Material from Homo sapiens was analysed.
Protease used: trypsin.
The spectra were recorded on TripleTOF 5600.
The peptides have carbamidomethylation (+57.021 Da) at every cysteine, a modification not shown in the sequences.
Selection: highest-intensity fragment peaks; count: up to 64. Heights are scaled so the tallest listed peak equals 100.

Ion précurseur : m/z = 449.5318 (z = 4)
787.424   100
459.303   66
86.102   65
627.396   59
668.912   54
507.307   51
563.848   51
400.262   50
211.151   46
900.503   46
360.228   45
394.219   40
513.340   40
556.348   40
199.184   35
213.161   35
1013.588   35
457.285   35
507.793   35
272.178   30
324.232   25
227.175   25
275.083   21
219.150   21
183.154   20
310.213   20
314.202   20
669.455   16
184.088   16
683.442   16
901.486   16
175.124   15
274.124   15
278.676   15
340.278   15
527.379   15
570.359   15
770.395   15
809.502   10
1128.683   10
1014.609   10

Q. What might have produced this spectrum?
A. LVFVPLLLLCNIKPR
ID confidence: high

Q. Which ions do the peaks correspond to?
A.
ion	m/z
b2	213.16
int LL	227.18
int LC	274.12
int CN	275.08
int VPL	310.21
y5^2+	314.20
b3	360.23
y6^2+	394.22
y3	400.26
int FVPL	457.29
b4	459.30
y8^2+	507.31
b5	556.35
y9^2+	563.85
y5	627.40
y11^2+	668.91
y6-NH3	770.40
y6	787.42
y7	900.50
y8	1013.59

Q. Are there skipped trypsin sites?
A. There are none.